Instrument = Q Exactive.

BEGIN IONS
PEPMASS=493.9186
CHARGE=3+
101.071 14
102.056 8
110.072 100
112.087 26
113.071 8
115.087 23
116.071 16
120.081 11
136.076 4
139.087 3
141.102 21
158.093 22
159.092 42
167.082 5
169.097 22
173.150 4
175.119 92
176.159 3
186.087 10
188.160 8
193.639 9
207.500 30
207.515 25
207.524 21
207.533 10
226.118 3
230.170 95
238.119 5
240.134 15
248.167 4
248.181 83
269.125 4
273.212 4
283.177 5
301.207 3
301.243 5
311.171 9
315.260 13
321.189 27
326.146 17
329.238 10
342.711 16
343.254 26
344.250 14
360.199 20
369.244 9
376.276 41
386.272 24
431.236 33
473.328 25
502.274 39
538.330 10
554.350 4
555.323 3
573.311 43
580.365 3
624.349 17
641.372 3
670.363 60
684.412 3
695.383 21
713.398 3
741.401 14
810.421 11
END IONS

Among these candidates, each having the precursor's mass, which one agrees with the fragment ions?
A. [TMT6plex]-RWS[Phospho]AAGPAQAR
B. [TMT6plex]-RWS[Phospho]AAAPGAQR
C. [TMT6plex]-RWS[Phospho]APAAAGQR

C, that is, [TMT6plex]-RWS[Phospho]APAAAGQR.

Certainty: 99%
Labelled peaks: 230.170 is cleaved tag, 175.119 is y1, 670.363 is y7, 573.311 is y6, 159.092 is W immonium, 502.274 is y5, 431.236 is y4, 321.189 is b3-H3PO4(2+), 112.087 is R-NH3 immonium, 386.272 is b1, 158.093 is y1-NH3, 360.199 is y3, 240.134 is int(APA), 741.401 is y8, 101.071 is Q immonium, 810.421 is y9-H3PO4, 311.171 is int(APAA), 193.639 is b1(2+), 641.372 is b3-H3PO4, 555.323 is b2-NH3